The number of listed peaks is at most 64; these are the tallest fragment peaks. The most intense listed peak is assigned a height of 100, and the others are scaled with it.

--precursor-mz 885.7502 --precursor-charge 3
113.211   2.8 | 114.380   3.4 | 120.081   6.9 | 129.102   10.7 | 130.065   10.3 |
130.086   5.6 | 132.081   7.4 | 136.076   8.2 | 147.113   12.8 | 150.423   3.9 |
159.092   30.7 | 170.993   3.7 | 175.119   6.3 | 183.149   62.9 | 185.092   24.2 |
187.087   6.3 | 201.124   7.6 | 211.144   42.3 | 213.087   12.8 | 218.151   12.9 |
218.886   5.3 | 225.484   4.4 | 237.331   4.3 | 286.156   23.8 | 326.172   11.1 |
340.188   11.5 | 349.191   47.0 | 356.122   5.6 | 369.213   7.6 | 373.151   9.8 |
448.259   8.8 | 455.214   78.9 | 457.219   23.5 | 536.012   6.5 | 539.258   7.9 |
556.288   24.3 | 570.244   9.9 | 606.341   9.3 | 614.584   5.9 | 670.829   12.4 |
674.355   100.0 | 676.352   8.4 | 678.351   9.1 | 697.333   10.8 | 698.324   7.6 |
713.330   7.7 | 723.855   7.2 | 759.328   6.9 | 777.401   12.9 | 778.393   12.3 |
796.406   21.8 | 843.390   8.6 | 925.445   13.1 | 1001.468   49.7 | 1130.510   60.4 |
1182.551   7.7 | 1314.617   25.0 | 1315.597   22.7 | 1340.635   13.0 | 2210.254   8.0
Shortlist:
  VWGNVGTVEWADPIEDPDPEVMAK isolated at M+1 (confidence 85%)
PTMs: none | Elemental formula: C119H176N28O39S | Theoretical neutral mass: 2653.2370 Da | Backbone bonds with an ion: 11 of 23 | From protein: Heterogeneous nuclear ribonucleoprotein Q (SYNCRIP, O60506) | Protein's organism: Homo sapiens | Order not fixed by the main ion series: V1-W2, G3-N4, G6-D12, P13-I14, D16-D18, P19-E20
Peaks accounted for: y6 at 674.36, int DPIE at 455.21, int PI-CO at 183.15, y10 at 1130.51, y9 at 1001.47, y3 at 349.19, int PI at 211.14, immonium W at 159.09, b12 at 1314.62, b5 at 556.29, int DP-CO at 185.09, b2 at 286.16, b4 at 457.22, b8-NH3 at 796.41, b9-NH3 at 925.45, y12 at 1340.64, y2 at 218.15, y1 at 147.11, int DP at 213.09, y12²⁺ at 670.83, int PIE at 340.19, int DPI at 326.17, b7-NH3 at 697.33, y1-H2O at 129.10, int WAD at 373.15, y4 at 448.26, b5-NH3 at 539.26, b11-NH3 at 1182.55, y2-NH3 at 201.12, y1-NH3 at 130.09

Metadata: The sample under study is from Homo sapiens. Digestion protease: trypsin. Fragmentation | HCD.